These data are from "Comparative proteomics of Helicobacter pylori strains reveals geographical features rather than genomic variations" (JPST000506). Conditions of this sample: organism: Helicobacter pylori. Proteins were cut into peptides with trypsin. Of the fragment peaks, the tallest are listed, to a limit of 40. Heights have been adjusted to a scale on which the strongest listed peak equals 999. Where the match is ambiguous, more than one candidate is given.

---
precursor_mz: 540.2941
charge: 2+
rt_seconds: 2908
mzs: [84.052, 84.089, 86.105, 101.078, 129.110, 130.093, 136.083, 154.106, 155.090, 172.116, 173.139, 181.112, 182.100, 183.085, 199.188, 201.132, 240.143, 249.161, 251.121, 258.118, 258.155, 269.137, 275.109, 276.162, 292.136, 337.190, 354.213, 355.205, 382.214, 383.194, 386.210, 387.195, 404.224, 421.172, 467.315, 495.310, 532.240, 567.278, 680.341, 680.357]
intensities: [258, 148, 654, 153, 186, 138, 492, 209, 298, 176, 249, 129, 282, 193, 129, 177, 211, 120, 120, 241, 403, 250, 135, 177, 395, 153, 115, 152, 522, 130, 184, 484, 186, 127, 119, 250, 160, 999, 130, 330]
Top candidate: QASLIYQEK
Confidence: high
Lower-ranked matches: -
Molecular formula: C48H78N12O16
Theoretical neutral mass: 1078.5659 Da
Precursor error: +7.2 ppm
Bonds covered: 2 of 8
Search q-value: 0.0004
Precursor neutral mass: 1078.574 Da
Residues whose order the peaks leave open: Q1-L4, Y6-K9
Explained peaks: {"382.214": "b4-H2O", "383.194": "b4-NH3", "386.210": "y3-H2O", "387.195": "y3-NH3", "421.172": "YQE internal", "567.278": "y4", "680.357": "y5"}